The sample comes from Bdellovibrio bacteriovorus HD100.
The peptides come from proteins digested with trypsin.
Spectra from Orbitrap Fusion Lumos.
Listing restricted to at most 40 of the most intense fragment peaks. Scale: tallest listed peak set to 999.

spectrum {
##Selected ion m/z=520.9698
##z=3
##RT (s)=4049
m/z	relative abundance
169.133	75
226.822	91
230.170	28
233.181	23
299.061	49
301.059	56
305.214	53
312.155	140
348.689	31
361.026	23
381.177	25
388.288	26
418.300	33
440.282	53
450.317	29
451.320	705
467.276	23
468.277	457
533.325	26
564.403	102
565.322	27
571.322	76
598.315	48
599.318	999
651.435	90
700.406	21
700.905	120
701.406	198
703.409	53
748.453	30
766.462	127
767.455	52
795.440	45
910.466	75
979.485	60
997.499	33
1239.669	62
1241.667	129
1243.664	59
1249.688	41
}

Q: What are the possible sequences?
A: [TMTpro]-YMPVDSIK[TMTpro] (confidence 0.99)

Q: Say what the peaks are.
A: 305.214 = whole tag, 312.155 = internal PVD, 440.282 = a_1, 451.320 = y_1, 468.277 = b_1, 564.403 = y_2, 571.322 = a_2, 599.318 = b_2, 651.435 = y_3, 748.453 = y_4-H2O, 766.462 = y_4, 795.440 = b_4, 910.466 = b_5, 979.485 = b_6-H2O, 997.499 = b_6

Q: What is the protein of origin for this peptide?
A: Lipoprotein (Bd3070, Q6MIS8), residues 418 to 425.

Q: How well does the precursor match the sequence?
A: Theoretical m/z = 520.9699, thus error = -0.2 ppm.